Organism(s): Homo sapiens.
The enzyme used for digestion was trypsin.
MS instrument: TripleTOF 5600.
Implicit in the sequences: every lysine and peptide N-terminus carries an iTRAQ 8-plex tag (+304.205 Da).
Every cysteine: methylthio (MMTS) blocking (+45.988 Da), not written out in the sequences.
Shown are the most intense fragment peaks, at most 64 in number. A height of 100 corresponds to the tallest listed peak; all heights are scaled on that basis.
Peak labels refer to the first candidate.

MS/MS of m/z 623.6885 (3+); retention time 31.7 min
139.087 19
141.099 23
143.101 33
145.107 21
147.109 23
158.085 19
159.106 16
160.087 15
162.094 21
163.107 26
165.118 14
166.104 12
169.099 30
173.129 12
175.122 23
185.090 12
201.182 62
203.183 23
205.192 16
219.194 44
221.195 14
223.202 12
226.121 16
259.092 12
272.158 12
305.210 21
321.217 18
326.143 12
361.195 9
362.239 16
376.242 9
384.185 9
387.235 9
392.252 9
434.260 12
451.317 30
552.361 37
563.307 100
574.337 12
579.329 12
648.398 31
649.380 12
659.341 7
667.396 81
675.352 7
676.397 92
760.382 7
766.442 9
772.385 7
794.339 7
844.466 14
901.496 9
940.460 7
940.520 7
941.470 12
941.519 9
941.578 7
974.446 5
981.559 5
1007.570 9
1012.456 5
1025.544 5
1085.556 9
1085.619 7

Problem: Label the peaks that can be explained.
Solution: 451.317: y1 +K, 552.361: y2 +T, 667.396: y3 +D, 434.260: y5++ +TV, 392.252: b1 +S, 563.307: b3 +GN, 676.397: b4 +I, 844.466: b6 +PA, 901.496: b7 +G, 649.380: y3-H2O, 1007.570: y7-H2O, 648.398: a4, 305.210: cleaved tag

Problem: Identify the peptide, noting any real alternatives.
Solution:
  SGNIPAGTTVDTK, secure

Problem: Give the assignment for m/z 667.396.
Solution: m/z: 667.396 | Ion: y3 | Description: the last 3 residues (DTK), charge 1+